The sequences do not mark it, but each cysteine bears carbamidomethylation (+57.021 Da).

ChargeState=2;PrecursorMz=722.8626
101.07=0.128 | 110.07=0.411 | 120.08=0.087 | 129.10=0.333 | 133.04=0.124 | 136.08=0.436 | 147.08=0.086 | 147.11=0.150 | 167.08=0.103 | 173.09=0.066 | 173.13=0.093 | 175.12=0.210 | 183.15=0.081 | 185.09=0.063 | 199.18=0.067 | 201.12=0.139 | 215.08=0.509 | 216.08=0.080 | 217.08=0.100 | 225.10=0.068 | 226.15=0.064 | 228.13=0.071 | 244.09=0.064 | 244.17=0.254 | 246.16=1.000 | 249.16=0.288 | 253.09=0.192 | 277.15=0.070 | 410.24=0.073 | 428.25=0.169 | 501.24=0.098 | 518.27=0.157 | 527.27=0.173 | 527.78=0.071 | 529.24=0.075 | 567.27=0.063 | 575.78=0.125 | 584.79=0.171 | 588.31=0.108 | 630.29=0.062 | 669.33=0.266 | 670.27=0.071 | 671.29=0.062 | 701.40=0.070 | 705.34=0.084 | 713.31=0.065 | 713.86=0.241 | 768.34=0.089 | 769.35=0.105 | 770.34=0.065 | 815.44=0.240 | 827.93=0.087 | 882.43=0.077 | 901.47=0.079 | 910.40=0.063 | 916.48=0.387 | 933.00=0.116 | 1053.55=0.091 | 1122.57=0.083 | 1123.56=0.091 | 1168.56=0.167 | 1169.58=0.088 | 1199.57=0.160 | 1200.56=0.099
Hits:
- YIDHTNLNLDAR - 99%
PTMs: none
Calculated monoisotopic mass: 1443.7106 Da
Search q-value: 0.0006
Protein: deoxyribose-phosphate aldolase (GL50803_0015127, E2RTX0)
Location: 43-54
Taxon: Giardia intestinalis
Precursor neutral mass: 1443.711 Da
Order taken from the database: Y1-I2, N8-D10
Annotation: 110.07 = H immonium; 136.08 = Y immonium; 175.12 = y1+; 225.10 = int(DH-CO); 228.13 = int(NL); 246.16 = y2+; 249.16 = a2+; 253.09 = int(DH); 277.15 = b2+; 501.24 = a4+; 518.27 = y9-H2O++; 527.27 = y9++; 529.24 = b4+; 575.78 = y10-H2O++; 584.79 = y10++; 588.31 = y5+; 630.29 = b5+; 701.40 = y6+; 713.86 = prec-H2O++; 815.44 = y7+; 916.48 = y8+; 1053.55 = y9+; 1168.56 = y10+; 1199.57 = b10+

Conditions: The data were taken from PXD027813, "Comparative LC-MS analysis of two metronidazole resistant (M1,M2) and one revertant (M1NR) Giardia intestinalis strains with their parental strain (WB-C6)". Organism: Giardia lamblia ATCC 50803. Sample conditions: material: trophozoite cells; medium: TYI-S-33; strain: WB-C6; genotype: parental, metronidazole sensitive. Cleavage enzyme: trypsin. Which instrument and fragmentation? Q Exactive Plus and HCD.